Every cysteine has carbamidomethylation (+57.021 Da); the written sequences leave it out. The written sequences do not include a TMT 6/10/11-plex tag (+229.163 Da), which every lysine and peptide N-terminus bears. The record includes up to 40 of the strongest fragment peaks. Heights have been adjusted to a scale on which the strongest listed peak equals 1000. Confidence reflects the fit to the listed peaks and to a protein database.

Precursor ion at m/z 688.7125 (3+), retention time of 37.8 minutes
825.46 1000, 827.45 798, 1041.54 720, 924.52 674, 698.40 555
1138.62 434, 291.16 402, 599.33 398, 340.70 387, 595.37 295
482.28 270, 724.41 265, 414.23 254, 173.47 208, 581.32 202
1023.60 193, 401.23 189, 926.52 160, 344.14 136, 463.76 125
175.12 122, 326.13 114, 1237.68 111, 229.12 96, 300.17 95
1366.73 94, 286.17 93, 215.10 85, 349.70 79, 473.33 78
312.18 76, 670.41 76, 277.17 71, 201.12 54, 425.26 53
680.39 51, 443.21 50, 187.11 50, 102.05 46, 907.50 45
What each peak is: y1 +R 175.12, y2 +H 312.18, y3 +L 425.26, y4 +G 482.28, y5 +L 595.37, y6 +E 724.41, y7 +T 825.46, y8 +V 924.52, y9 +V 1023.60, y10 +D 1138.62, y11 +V 1237.68, y12 +E 1366.73, b2 +GN 401.23, b4 +PT 599.33, b5 +V 698.40, b6 +E 827.45, b7 +V 926.52, b8 +D 1041.54, y8-17 907.50, b4-18 581.32, b5-18 680.39, a5 670.41, VD-28 internal 187.11, TV internal 201.12, VD internal 215.10, VE internal 229.12, EVD-18 internal 326.13, EVD internal 344.14, VEVD internal 443.21, immonium E 102.05
Hits:
- GNPTVEVDVVTELGLHR: 99%
Modified residues: only the fixed ones
Molecular formula: C87[13C]4H151N24[15N]O29
Calculated monoisotopic mass: 2063.1214 Da
Explained intensity: 81%
Bond coverage: 14 of 16
Protein match: Enolase (CTHT_0067300, G0SGR6)
Organism: Chaetomium thermophilum
Precursor neutral mass: 2063.116 Da
Order not shown by the fragments: G1-N2, P3-T4

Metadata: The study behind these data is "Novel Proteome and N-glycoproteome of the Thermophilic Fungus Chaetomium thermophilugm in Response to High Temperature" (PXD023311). Biological source: Thermochaetoides thermophila. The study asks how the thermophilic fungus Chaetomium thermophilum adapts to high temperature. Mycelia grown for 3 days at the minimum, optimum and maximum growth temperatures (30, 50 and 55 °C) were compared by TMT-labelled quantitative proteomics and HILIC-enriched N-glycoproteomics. The sample: strain: CGMCC 3.17990; material: mycelium; medium: CCM medium; time: 3 days growth; temperature: 30, 50 and 55 °C mixed in one TMT set; fraction: 15. The protease here was trypsin. Fragmentation by HCD; spectra measured on Q Exactive Plus.